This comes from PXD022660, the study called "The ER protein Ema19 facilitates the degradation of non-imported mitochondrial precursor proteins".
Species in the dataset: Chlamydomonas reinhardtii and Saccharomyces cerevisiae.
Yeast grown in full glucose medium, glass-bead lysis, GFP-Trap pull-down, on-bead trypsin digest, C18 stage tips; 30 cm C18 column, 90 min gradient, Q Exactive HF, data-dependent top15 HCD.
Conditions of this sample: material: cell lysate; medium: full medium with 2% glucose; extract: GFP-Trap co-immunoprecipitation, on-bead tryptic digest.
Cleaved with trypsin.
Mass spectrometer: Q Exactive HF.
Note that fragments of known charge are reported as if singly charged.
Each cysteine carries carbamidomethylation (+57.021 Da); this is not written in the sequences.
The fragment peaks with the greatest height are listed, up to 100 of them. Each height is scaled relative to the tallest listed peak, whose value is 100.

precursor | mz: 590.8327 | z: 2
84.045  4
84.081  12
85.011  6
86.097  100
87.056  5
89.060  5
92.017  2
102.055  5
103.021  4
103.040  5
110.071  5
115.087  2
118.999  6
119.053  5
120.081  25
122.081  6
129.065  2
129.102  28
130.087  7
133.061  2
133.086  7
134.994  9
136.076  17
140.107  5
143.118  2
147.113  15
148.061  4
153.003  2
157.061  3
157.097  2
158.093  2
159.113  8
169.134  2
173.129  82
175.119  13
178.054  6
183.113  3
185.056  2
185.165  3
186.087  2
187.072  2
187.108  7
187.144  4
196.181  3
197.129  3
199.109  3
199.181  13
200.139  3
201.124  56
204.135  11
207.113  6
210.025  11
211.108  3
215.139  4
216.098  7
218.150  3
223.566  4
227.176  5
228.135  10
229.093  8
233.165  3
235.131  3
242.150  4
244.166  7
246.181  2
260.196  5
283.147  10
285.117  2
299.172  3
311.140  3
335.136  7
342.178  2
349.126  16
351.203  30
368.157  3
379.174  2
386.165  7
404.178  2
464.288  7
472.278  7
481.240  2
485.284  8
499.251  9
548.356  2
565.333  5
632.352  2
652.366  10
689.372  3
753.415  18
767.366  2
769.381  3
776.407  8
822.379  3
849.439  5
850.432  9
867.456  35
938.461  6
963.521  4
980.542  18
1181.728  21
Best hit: SLINTSTIFGK
Confidence in the match: high, 99%
PTMs: none
Chemical formula: C53H89N13O17
Protein match: Oxysterol-binding protein homolog 2 (OSH2, Q12451)
Position in protein: 624-634
Identified fragments:
147.113 y1
204.135 y2
351.203 y3
464.288 y4
565.333 y5
652.366 y6
753.415 y7
867.456 y8
980.542 y9
201.124 b2
129.102 y1-H2O
130.087 y1-NH3
187.108 y2-NH3
849.439 y8-H2O
850.432 y8-NH3
963.521 y9-NH3
183.113 b2-H2O
173.129 a2
187.144 internal TI-CO
197.129 internal TI-H2O
199.181 internal LI-CO
200.139 internal IN-CO
215.139 internal TI
216.098 internal NT
227.176 internal LI
228.135 internal IN
404.178 internal NTST
84.081 immonium K-NH3
86.097 immonium L/I
87.056 immonium N
120.081 immonium F